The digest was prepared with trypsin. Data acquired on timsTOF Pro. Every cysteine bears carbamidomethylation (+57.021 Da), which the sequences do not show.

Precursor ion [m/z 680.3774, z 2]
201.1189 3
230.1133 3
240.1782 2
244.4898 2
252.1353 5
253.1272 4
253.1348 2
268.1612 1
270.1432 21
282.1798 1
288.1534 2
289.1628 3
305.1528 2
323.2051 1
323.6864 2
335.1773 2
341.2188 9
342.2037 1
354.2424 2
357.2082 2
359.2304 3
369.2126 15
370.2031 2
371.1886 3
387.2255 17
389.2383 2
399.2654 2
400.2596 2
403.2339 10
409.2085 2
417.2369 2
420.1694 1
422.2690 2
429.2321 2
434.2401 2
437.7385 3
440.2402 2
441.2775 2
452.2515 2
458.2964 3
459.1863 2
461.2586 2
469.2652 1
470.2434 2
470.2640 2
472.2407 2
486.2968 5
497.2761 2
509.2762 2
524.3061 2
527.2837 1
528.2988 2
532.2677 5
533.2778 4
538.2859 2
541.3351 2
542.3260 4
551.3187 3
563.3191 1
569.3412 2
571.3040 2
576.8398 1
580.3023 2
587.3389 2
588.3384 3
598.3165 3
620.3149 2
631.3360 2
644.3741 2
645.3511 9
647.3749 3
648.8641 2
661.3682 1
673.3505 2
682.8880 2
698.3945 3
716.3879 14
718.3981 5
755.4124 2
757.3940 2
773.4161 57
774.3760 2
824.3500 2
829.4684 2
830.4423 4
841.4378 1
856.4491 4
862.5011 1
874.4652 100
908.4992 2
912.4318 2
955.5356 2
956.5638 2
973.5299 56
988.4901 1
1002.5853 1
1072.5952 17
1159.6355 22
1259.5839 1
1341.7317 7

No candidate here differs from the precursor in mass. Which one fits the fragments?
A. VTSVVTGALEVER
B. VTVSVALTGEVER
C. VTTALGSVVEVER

A.

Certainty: secure, 99%
Ions assigned: TGA internal at 230.1133, b3-H2O at 270.1432, b3 at 288.1534, LEV internal at 342.2037, a4 at 359.2304, b4-H2O at 369.2126, b4 at 387.2255, y3 at 403.2339, y8++ at 437.7385, a5 at 458.2964, b5 at 486.2968, y10-NH3++ at 528.2988, y4 at 532.2677, y11-H2O++ at 571.3040, b6 at 587.3389, b7 at 644.3741, y5 at 645.3511, y6-H2O at 698.3945, y6 at 716.3879, y7-H2O at 755.4124, y7 at 773.4161, y8-H2O at 856.4491, y8 at 874.4652, y9-H2O at 955.5356, y9 at 973.5299, y10 at 1072.5952, y11 at 1159.6355